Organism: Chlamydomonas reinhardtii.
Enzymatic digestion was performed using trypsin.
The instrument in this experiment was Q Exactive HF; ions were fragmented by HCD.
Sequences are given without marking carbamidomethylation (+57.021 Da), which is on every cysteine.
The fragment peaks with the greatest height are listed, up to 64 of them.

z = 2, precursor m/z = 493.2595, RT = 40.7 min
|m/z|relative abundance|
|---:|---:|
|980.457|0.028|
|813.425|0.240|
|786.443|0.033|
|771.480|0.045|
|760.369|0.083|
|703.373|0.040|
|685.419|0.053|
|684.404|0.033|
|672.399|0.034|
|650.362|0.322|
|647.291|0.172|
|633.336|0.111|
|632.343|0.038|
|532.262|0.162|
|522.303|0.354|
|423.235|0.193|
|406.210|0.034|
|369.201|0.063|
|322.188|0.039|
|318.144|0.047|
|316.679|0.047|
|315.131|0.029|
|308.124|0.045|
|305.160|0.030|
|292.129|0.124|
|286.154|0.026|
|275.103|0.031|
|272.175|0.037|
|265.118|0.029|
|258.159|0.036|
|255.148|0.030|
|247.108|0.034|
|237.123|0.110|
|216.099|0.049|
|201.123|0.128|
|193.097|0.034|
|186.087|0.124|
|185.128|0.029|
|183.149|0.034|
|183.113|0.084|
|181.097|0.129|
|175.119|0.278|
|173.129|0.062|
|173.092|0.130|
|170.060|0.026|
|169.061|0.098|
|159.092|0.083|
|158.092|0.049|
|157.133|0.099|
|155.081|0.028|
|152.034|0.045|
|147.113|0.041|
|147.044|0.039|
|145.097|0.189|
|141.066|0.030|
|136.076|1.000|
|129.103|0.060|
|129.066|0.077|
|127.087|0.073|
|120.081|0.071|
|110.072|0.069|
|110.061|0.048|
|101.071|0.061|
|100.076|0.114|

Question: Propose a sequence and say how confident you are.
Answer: ATYQVTFR
Confidence in the match: 0.99
Next best: none

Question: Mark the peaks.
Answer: y1 (175.12), y2 (322.19), y3 (423.24), y4 (522.30), y5 (650.36), y6 (813.43), b2 (173.09), y1-NH3 (158.09), y2-NH3 (305.16), y3-NH3 (406.21), y5-NH3 (633.34), y5-H2O++ (316.68), b2-H2O (155.08), b3-H2O (318.14), a2 (145.10), int(VT-CO) (173.13), int(VT-H2O) (183.11), int(VT) (201.12), int(TY-CO) (237.12), int(TY-H2O) (247.11), int(TY) (265.12), int(YQ) (292.13), Q immonium (101.07), F immonium (120.08), Y immonium (136.08)